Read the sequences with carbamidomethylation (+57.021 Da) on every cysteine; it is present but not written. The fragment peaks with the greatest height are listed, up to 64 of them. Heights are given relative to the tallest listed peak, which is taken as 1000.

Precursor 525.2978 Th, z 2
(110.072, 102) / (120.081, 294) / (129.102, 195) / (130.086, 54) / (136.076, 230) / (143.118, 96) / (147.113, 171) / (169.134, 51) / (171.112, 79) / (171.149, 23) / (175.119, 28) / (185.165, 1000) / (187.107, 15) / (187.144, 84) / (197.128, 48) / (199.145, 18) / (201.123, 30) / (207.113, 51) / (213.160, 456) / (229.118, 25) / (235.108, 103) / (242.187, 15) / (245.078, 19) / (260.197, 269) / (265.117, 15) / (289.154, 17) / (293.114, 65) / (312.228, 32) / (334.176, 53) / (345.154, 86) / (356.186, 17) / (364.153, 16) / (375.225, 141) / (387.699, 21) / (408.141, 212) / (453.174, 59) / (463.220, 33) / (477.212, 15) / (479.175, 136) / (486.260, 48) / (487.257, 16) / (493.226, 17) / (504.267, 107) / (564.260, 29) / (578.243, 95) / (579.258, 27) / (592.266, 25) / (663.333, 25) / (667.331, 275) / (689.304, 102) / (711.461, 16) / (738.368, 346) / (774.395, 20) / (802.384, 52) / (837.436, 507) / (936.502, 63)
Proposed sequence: LVVAYEDLK
Probability: 99%
Modified residues: none | Chemical formula: C49H80N10O15 | Error: +0.6 ppm | Explained intensity: 79% | Taxon: Solanum lycopersicum | Observed mass: 1048.581 Da | Residues the ladder does not order: none
Matched peaks:
m/z 129.102: y1-H2O
m/z 130.086: y1-NH3
m/z 136.076: immonium Y
m/z 143.118: int(VA-CO)
m/z 147.113: y1
m/z 171.112: int(VA)
m/z 171.149: int(VV-CO)
m/z 185.165: a2
m/z 199.145: int(VV)
m/z 201.123: int(DL-CO)
m/z 207.113: int(AY-CO)
m/z 213.160: b2
m/z 229.118: int(DL)
m/z 235.108: int(AY)
m/z 242.187: y2-H2O
m/z 245.078: int(ED)
m/z 260.197: y2
m/z 265.117: int(YE-CO)
m/z 293.114: int(YE)
m/z 312.228: b3
m/z 334.176: int(VAY)
m/z 364.153: int(AYE)
m/z 375.225: y3
m/z 408.141: int(YED)
m/z 463.220: int(VAYE)
m/z 479.175: int(AYED)
m/z 486.260: y4-H2O
m/z 504.267: y4
m/z 667.331: y5
m/z 738.368: y6
m/z 837.436: y7
m/z 936.502: y8

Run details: Sample organism: Solanum lycopersicum. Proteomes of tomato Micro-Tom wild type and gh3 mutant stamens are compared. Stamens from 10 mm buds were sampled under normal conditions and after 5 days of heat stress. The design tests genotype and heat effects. The sample: strain: Micro-Tom; material: stamens from 10 mm floral buds. The proteins had been digested by trypsin. What were the spectra measured on? Q Exactive.